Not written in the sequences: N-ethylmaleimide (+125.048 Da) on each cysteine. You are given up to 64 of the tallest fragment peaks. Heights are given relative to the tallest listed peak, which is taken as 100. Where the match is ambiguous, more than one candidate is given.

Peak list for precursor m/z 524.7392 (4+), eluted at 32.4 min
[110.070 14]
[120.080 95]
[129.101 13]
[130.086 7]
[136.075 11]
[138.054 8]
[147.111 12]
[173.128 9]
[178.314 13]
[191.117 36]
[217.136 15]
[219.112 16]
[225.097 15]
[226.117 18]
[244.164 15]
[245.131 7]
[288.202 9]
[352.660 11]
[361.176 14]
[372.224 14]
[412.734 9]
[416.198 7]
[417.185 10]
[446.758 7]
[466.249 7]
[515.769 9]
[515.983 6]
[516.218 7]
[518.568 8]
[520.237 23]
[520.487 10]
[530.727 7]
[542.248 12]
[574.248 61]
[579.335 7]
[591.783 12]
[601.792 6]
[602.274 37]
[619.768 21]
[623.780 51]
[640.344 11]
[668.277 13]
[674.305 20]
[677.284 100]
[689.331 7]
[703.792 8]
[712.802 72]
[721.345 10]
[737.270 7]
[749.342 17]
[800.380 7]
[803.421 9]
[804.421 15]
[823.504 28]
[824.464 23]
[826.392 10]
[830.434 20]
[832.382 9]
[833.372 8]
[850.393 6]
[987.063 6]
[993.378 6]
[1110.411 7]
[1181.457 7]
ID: MREANFTVSSM[Oxidation]HGEMPQK
ID confidence: 98%
Molecular formula: C86H138N26O29S3; Mass error: -0.4 ppm; Cleavages seen: 10 of 17; Measured neutral mass: 2094.928 Da
Fragment assignments:
110.070,imm(H)
120.080,imm(F)
129.101,y1-H2O
130.086,y1-NH3
147.111,y1
372.224,y3
417.185,b3
520.237,p-H2O^4
520.487,p-NH3^4
530.727,y9^2
542.248,y10-CH4SO^2
574.248,y10^2
591.783,y11-CH4SO^2
602.274,b5
623.780,y11^2
674.305,y12^2
689.331,y6
721.345,a6
749.342,b6
826.392,y7
832.382,b7-H2O
833.372,b7-NH3
850.393,b7

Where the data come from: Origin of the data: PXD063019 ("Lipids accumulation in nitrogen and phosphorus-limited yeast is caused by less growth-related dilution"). Species in the dataset: Yarrowia lipolytica and Rhodotorula toruloides. Experimental condition: strain: IFO0880; material: cells; method: label-free data-dependent acquisition, Orbitrap Fusion Lumos. Protease for the digest: trypsin. Precursors were fragmented using HCD.